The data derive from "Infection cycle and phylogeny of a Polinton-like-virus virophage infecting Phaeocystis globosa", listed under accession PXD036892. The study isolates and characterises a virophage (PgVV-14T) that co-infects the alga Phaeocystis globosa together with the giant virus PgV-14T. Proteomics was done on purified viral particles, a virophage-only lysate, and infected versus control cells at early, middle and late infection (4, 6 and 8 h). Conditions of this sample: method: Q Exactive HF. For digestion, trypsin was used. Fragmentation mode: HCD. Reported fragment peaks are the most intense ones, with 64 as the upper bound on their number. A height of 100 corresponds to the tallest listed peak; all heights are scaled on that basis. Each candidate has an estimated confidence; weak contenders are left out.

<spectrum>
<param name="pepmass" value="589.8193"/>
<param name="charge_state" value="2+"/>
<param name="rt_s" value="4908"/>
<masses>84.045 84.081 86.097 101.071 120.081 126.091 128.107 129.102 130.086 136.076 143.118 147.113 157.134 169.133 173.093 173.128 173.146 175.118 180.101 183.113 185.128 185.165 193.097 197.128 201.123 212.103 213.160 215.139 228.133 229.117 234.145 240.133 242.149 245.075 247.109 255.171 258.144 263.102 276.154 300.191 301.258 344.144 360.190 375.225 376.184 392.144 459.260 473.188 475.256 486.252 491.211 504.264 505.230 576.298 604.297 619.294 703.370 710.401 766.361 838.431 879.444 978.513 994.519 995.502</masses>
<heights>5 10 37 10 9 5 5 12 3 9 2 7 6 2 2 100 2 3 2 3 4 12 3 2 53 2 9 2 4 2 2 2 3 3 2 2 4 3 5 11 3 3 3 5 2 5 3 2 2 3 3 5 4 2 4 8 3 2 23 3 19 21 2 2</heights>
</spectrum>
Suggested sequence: TVVLFDEVEK
Match probability: 0.99
Calculated monoisotopic mass: 1177.6231 Da
Precursor mass error: +0.8 ppm
Share of listed intensity explained: 79%
Cleavages seen: 8 of 9
Cleavage: one end was not made by the enzyme
Matched peaks: y1 147.113; y2 276.154; y3 375.225; y4 504.264; y5 619.294; y6 766.361; y7 879.444; y8 978.513; b2 201.123; b3 300.191; y1-H2O 129.102; y1-NH3 130.086; y2-H2O 258.144; y4-H2O 486.252; b2-H2O 183.113; a2 173.128; int VL-CO 185.165; int VL 213.160; int EV 229.117; int DE 245.075; int FD 263.102; int DEV 344.144; int LFD 376.184; int FDE 392.144; int DEVE 473.188; int VLFD 475.256; int FDEV 491.211; int LFDE 505.230; imm E-H2O 84.045; imm K-NH3 84.081; imm L/I 86.097; imm F 120.081